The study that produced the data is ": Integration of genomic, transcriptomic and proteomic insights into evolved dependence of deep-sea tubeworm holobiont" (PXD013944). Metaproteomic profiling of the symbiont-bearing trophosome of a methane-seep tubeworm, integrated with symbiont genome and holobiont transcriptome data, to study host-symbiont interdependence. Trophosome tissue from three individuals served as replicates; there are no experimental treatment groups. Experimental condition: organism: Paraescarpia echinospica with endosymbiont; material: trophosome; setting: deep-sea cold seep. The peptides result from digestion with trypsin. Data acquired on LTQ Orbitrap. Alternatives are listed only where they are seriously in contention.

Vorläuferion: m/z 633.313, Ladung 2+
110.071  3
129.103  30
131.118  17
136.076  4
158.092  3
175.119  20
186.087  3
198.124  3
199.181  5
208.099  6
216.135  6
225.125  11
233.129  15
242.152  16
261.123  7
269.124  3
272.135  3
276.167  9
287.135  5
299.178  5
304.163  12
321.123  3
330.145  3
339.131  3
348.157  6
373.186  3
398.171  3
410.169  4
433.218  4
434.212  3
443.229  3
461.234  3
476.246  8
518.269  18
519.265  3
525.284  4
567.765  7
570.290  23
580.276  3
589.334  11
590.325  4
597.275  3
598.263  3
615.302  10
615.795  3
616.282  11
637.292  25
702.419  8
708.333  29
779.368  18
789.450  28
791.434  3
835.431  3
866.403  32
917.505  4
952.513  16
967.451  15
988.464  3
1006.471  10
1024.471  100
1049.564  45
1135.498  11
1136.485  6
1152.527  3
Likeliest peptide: LQGTSAAGFEER (99%)
Chemical formula: C53H84N16O20 | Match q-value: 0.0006 | Order taken from the database: F9-E10
Explained peaks: 158.092 -> y1-NH3; 175.119 -> y1; 186.087 -> internal QG; 225.125 -> b2-NH3; 242.152 -> b2; 287.135 -> y2-NH3; 304.163 -> y2; 567.765 -> y11-H2O^2; 580.276 -> y4; 637.292 -> y5; 708.333 -> y6; 779.368 -> y7; 866.403 -> y8; 967.451 -> y9; 1006.471 -> y10-H2O; 1024.471 -> y10; 1135.498 -> y11-NH3; 1152.527 -> y11